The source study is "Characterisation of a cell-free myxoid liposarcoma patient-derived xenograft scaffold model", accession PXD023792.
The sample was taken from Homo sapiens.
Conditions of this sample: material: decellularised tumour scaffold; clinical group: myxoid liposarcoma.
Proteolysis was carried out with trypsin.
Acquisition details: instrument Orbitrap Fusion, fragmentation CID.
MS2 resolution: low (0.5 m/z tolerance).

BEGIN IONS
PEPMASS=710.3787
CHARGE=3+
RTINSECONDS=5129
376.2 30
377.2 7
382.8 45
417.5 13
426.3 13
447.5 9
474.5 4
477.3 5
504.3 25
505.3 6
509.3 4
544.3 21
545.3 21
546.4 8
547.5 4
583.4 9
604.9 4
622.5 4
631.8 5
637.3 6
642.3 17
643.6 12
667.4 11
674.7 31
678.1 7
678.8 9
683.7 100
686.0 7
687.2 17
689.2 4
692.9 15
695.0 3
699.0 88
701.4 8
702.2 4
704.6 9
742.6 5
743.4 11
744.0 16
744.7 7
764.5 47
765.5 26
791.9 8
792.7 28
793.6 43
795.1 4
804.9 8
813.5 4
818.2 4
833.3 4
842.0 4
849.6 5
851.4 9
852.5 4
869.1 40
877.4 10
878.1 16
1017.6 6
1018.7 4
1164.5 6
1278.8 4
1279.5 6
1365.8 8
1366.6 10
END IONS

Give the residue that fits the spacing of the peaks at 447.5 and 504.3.
For a gap of 56.8, the match is glycine (G), with residue mass 57.0.

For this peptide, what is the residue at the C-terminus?
Lysine, symbol K.

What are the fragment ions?
y1 376.2
y2 447.5
y3 504.3
y4 667.4
y5 764.5
y5^2 382.8
y6 851.4
y6^2 426.3
b4 642.3
b7 1017.6
b7^2 509.3
b8 1164.5
b10 1365.8
b10^2 683.7
b12^2 813.5
b13^2 842.0
b14^2 877.4
y12-H2O^2 791.9
y10-NH3^2 or y10-H2O^2 687.2
parent-H2O^3 704.6
y1 M+1 377.2
y3 M+1 505.3
y5 M+1 765.5
y6 M+1 852.5
b7 M+1 1018.7

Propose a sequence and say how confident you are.
(+229.16)-IVSLPEC(+45.99)FNSPYGAK(+229.16)
Estimated probability: 99%

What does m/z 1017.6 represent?
Peak at m/z 1017.6, assigned b7: the first 7 residues (IVSLPEC), charge 1+.

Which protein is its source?
Omega-amidase NIT2 (NIT2, Q9NQR4), residues 38 to 52.